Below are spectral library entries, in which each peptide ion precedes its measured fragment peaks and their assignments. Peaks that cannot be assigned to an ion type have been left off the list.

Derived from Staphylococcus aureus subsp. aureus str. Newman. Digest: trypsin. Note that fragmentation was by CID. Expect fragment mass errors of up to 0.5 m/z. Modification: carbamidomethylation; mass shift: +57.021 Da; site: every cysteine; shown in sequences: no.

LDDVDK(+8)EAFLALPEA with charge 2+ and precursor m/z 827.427
316.12 (35.1%)(y3 or a3) 429.24 (12.3%)(y4) 500.36 (3.4%)(y5) 613.33 (8.2%)(y6) 694.49 (2.5%)(b6) 760.45 (5.4%)(y7) 805.41 (5.2%)(b7-H2O) 806.35 (7.1%)(b7-NH3)
894.53 (6.6%)(b8) 1041.58 (16.0%)(b9) 1096.54 (8.3%)(y10) 1154.66 (24.3%)(b10) 1225.76 (36.1%)(b11) 1338.79 (100.0%)(b12)
Estimated probability: 0.99

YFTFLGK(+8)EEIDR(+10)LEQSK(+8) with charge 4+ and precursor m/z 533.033
283.20 (8.4%)(a2) 311.15 (2.9%)(b2) 524.54 (10.7%)(y13 3+) 568.49 (2.0%)(y9 2+) 573.38 (8.6%)(y14 3+) 601.13 (8.1%)(y15-H2O 3+) 607.05 (100.0%)(y15 3+) 632.74 (2.1%)(y10 2+)
650.06 (18.8%)(y16-H2O 3+) 656.10 (30.8%)(y16 3+) 676.50 (2.2%)(b11 2+) 786.03 (2.6%)(y13 2+)
Estimated probability: 0.99

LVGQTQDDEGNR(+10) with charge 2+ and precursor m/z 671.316
213.12 (9.0%)(b2) 356.19 (14.0%)(y3) 398.29 (10.3%)(b4) 482.29 (6.0%)(b5-NH3) 485.31 (18.8%)(y4) 499.32 (8.1%)(b5) 527.72 (10.5%)(y9-H2O 2+) 536.75 (5.6%)(y9 2+)
556.34 (97.2%)(y10-H2O 2+) 565.19 (54.5%)(y10 2+) 600.34 (21.2%)(y5) 609.35 (6.5%)(b6-H2O) 614.74 (24.8%)(y11 2+) 627.42 (12.6%)(b6) 628.33 (4.3%)(b6 isotope) 662.21 (56.8%)(p-H2O 2+)
714.41 (4.5%)(a7) 715.30 (36.3%)(y6) 742.49 (13.6%)(b7) 843.38 (59.4%)(y7) 844.37 (7.1%)(y7 isotope) 857.41 (14.8%)(b8) 926.48 (5.4%)(y8-H2O) 944.43 (96.4%)(y8)
945.48 (7.0%)(y8 isotope) 986.49 (4.3%)(b9) 1111.58 (5.7%)(y10-H2O) 1112.53 (10.4%)(y10-NH3) 1129.51 (100.0%)(y10) 1130.57 (11.8%)(y10 isotope)
Estimated probability: 0.99

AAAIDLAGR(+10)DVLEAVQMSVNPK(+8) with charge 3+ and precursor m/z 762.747
252.21 (17.0%)(y2) 366.30 (14.8%)(y3) 552.40 (20.6%)(y5) 589.08 (21.2%)(b12 2+) 653.42 (61.3%)(b13 2+) 683.36 (36.4%)(y6 or b8) 689.04 (77.6%)(b14 2+) 719.56 (14.1%)(y13 2+)
738.56 (59.9%)(b15 2+) 802.38 (14.3%)(y14 2+ or b16 2+) 811.55 (45.2%)(y7) 812.47 (14.4%)(y7 isotope) 849.34 (27.2%)(b9) 850.15 (17.4%)(b9 isotope) 868.28 (94.7%)(b17 2+) 902.46 (20.6%)(b18-H2O 2+)
910.43 (34.1%)(y8) 952.23 (100.0%)(b19-H2O 2+) 980.69 (12.6%)(y18 2+) 981.62 (13.6%)(y9) 1018.24 (76.6%)(b20 2+) 1063.77 (19.4%)(b11 or y20-H2O 2+) 1305.88 (15.3%)(b13) 1475.93 (16.8%)(b15)
Estimated probability: 0.99